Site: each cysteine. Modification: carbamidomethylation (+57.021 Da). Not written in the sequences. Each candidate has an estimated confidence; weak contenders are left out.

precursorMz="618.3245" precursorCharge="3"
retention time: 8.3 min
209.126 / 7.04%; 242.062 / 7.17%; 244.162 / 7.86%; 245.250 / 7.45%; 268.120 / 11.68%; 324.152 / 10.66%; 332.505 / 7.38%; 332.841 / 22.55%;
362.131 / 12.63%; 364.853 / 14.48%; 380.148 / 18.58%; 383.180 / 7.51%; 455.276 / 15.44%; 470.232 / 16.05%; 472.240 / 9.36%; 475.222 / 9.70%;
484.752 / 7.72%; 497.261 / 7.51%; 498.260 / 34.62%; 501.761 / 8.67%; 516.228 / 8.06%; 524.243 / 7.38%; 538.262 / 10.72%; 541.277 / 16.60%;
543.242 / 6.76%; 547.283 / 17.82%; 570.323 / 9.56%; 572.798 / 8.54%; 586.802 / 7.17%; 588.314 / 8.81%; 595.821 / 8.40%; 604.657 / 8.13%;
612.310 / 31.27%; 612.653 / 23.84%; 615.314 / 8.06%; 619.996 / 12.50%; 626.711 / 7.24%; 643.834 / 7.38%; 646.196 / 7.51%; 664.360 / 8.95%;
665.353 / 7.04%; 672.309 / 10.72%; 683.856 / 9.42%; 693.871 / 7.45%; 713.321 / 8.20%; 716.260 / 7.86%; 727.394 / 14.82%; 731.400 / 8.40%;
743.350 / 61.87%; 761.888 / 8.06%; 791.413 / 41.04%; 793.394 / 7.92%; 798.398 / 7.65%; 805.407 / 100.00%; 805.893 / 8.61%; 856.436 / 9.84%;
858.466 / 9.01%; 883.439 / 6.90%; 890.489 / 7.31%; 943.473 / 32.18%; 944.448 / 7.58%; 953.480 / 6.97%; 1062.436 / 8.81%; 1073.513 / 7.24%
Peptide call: RQPCPVTRPPPPPEPK
Match confidence: 35%
Close rivals: something unlisted [65%]
Neutral mass: 1851.952 Da
Identified fragments:
209.126 / 7.04% "?"; 242.062 / 7.17% "?"; 244.162 / 7.86% "y2+"; 245.250 / 7.45% "?"; 268.120 / 11.68% "?"; 324.152 / 10.66% "int. PPE"; 332.505 / 7.38% "?"; 332.841 / 22.55% "?";
362.131 / 12.63% "?"; 364.853 / 14.48% "?"; 380.148 / 18.58% "?"; 383.180 / 7.51% "?"; 455.276 / 15.44% "?"; 470.232 / 16.05% "?"; 472.240 / 9.36% "?"; 475.222 / 9.70% "?";
484.752 / 7.72% "?"; 497.261 / 7.51% "?"; 498.260 / 34.62% "b8++"; 501.761 / 8.67% "?"; 516.228 / 8.06% "?"; 524.243 / 7.38% "b4-H2O+"; 538.262 / 10.72% "b9-NH3++"; 541.277 / 16.60% "?";
543.242 / 6.76% "?"; 547.283 / 17.82% "?"; 570.323 / 9.56% "?"; 572.798 / 8.54% "?"; 586.802 / 7.17% "b10-NH3++"; 588.314 / 8.81% "?"; 595.821 / 8.40% "?"; 604.657 / 8.13% "?";
612.310 / 31.27% "?"; 612.653 / 23.84% "p-NH3+++"; 615.314 / 8.06% "?"; 619.996 / 12.50% "?"; 626.711 / 7.24% "?"; 643.834 / 7.38% "b11++"; 646.196 / 7.51% "?"; 664.360 / 8.95% "y6+";
665.353 / 7.04% "?"; 672.309 / 10.72% "?"; 683.856 / 9.42% "b12-NH3++"; 693.871 / 7.45% "?"; 713.321 / 8.20% "?"; 716.260 / 7.86% "?"; 727.394 / 14.82% "?"; 731.400 / 8.40% "?";
743.350 / 61.87% "?"; 761.888 / 8.06% "?"; 791.413 / 41.04% "?"; 793.394 / 7.92% "?"; 798.398 / 7.65% "?"; 805.407 / 100.00% "b14++"; 805.893 / 8.61% "?"; 856.436 / 9.84% "?";
858.466 / 9.01% "y8+"; 883.439 / 6.90% "?"; 890.489 / 7.31% "?"; 943.473 / 32.18% "?"; 944.448 / 7.58% "?"; 953.480 / 6.97% "?"; 1062.436 / 8.81% "?"; 1073.513 / 7.24% "?"

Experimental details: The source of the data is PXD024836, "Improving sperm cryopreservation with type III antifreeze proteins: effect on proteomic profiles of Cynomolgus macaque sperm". Sample conditions: organism: Macaca fascicularis; material: sperm. Enzymatic digestion was performed using trypsin. Instrument: timsTOF Pro.